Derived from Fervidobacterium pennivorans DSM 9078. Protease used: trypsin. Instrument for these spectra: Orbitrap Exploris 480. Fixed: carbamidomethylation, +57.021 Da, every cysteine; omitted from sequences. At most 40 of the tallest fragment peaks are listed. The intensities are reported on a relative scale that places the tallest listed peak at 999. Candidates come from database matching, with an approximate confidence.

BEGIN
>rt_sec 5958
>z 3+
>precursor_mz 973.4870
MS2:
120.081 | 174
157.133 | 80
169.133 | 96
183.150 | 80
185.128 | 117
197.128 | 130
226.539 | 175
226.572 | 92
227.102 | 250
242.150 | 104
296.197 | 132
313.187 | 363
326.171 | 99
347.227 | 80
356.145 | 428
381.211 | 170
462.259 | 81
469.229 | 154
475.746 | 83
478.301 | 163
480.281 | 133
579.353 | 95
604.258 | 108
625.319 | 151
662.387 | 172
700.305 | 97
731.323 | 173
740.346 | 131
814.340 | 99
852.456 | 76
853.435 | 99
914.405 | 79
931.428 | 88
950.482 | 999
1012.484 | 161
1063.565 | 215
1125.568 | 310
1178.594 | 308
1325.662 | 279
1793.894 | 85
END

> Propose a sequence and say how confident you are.
AIQIGGPSGACLPEELFDLPLDYDSLK
Reliability: high, 99%

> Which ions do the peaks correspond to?
120.081 imm. F
157.133 a2
185.128 b2
227.102 internal PE
242.150 internal IQ
313.187 b3
326.171 internal DLP
347.227 y3
356.145 internal PEE
462.259 y4
469.229 internal LPEE
475.746 y8^2+
604.258 internal PLDYD
625.319 y5
731.323 internal PEELFD
740.346 y6
852.456 b10
853.435 y7
950.482 y8
1012.484 b11
1063.565 y9
1125.568 b12
1178.594 y10
1325.662 y11
1793.894 y15